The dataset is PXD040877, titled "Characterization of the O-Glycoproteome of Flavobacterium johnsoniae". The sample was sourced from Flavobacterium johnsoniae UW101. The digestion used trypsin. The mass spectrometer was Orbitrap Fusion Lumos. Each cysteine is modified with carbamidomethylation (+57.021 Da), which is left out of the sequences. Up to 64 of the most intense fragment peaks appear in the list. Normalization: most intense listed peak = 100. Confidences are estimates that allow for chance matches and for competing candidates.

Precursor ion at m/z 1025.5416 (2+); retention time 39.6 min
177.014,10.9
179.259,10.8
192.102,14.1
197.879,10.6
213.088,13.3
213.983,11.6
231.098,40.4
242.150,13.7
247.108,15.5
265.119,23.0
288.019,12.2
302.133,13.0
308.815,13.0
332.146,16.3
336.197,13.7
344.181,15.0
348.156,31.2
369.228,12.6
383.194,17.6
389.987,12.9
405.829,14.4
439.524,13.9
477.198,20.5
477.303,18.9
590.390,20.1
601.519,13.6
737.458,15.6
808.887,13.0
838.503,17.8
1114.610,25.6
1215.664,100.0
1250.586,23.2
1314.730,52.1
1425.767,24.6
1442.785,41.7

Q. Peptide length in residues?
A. Length: 17 residues.

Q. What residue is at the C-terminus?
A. Lysine, symbol K.

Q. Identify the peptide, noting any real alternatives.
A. YTTEIQVTEFTFLTTKK
Match confidence: very strong, 99%

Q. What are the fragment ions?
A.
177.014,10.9 ?
179.259,10.8 ?
192.102,14.1 ?
197.879,10.6 ?
213.088,13.3 internal TE-18
213.983,11.6 ?
231.098,40.4 internal TE
242.150,13.7 internal IQ
247.108,15.5 b2-18
265.119,23.0 b2
288.019,12.2 ?
302.133,13.0 ?
308.815,13.0 ?
332.146,16.3 internal TTE
336.197,13.7 ?
344.181,15.0 internal TEI
348.156,31.2 b3-18
369.228,12.6 ?
383.194,17.6 ?
389.987,12.9 ?
405.829,14.4 ?
439.524,13.9 ?
477.198,20.5 b4-18
477.303,18.9 y4
590.390,20.1 y5
601.519,13.6 ?
737.458,15.6 y6
808.887,13.0 ?
838.503,17.8 y7
1114.610,25.6 y9
1215.664,100.0 y10
1250.586,23.2 ?
1314.730,52.1 y11
1425.767,24.6 y12-17
1442.785,41.7 y12

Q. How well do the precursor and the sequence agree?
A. Referenced to the computed m/z of 1025.5408, the error is +0.8 ppm.

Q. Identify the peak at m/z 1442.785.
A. Identity of m/z 1442.785: y12 - the last 12 residues (QVTEFTFLTTKK), charge 1+.